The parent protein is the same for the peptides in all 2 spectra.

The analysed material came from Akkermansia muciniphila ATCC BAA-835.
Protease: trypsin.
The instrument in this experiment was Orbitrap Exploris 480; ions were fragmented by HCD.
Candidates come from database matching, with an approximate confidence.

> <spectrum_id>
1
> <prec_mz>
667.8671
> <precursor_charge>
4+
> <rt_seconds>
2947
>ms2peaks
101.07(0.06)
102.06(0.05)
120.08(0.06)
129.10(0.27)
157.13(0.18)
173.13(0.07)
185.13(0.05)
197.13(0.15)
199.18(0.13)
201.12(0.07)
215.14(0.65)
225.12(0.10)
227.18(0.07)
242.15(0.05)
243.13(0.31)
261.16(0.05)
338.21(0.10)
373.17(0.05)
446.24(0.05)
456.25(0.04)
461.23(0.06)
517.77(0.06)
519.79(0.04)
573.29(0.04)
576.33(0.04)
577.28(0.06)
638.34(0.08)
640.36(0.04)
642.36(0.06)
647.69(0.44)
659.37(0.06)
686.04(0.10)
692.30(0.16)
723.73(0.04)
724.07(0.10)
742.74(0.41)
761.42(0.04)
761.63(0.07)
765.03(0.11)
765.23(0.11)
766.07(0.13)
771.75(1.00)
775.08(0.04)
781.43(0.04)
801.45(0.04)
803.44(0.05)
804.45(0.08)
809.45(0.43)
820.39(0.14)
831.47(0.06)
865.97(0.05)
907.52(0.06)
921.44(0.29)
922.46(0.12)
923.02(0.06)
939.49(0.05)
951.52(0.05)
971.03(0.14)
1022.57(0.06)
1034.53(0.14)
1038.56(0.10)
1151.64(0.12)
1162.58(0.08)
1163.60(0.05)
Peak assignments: 771.75 -> y22+++, 215.14 -> a2, 647.69 -> y18+++, 809.45 -> y23+++, 742.74 -> y21+++, 243.13 -> b2, 921.44 -> y9, 129.10 -> y1-H2O, 157.13 -> int(AL-CO), 692.30 -> y7, 820.39 -> y8, 971.03 -> y18++, 1034.53 -> y10, 199.18 -> int(LL-CO), 225.12 -> b2-H2O, 724.07 -> y20+++ 13C, 338.21 -> b3-H2O, 686.04 -> y19+++, 638.34 -> y12++, 1162.58 -> y11, 201.12 -> int(LS), 227.18 -> int(LL), 173.13 -> int(LS-CO), 517.77 -> y10++, 577.28 -> y6, 461.23 -> y9++, 101.07 -> immonium Q, 185.13 -> int(AL), 803.44 -> b22+++, 446.24 -> y5, 242.15 -> int(LQ), 102.06 -> a1, 373.17 -> int(SGLD), 1163.60 -> b11-H2O, 261.16 -> y3, 723.73 -> y20+++, 573.29 -> y11-NH3++
Best hit: ELLSGLDPERALVLQLTKDMANGGK (confidence 0.99)

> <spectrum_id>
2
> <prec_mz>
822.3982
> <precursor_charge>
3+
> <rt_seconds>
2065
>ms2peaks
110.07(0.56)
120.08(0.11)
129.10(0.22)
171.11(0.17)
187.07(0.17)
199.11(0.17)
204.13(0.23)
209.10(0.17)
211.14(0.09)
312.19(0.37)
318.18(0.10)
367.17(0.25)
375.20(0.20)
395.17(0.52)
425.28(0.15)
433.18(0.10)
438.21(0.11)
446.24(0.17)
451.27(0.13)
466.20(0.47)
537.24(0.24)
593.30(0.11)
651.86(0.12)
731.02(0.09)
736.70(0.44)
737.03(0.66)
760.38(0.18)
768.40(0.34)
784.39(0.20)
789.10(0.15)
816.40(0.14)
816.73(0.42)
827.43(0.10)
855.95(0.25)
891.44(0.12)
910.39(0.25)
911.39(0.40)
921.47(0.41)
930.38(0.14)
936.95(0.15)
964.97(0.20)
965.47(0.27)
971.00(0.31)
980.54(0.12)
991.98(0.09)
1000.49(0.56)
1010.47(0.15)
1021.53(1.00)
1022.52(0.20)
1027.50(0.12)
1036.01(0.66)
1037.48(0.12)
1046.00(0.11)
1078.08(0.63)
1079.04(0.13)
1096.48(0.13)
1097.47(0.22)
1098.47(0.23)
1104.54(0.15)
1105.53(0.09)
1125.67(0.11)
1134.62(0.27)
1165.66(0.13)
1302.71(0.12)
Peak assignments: 737.03 -> y20+++ 13C, 1036.01 -> y19++, 1000.49 -> y18++, 110.07 -> immonium H, 395.17 -> b4, 466.20 -> b5, 736.70 -> y20+++, 768.40 -> y14++, 965.47 -> y17++ 13C, 367.17 -> a4, 537.24 -> b6, 204.13 -> y2, 129.10 -> y1-H2O, 964.97 -> y17++, 375.20 -> y4, 187.07 -> b2, 446.24 -> y5, 209.10 -> int(AH), 1104.54 -> y20++, 1010.47 -> b18++, 936.95 -> b17++, 930.38 -> b9, 1027.50 -> y19-NH3++, 1037.48 -> b19-NH3++, 891.44 -> y16++, 438.21 -> a5, 120.08 -> immonium F, 593.30 -> y6, 1046.00 -> b19++, 318.18 -> y3, 991.98 -> y18-NH3++
Best hit: DAAHAAFMDKMVRDELAFAGNGK (confidence 0.99)
Likely also present: TPIITVMGHVDHGKTSLLDYIR, 3+, precursor 822.78. Ions: 199.11 -> b2, 312.19 -> b3, 425.28 -> b4, 451.27 -> y3, 980.54 -> y8, 1165.66 -> y10, 1302.71 -> y11

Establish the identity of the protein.
Alpha-N-acetylglucosaminidase (Amuc_1220, B2URG0).

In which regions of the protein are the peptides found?
ELLSGLDPERALVLQLTKDMANGGK (350-374), DAAHAAFMDKMVRDELAFAGNGK (684-706).

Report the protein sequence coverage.
Of 852 residues, they cover 48 (6%).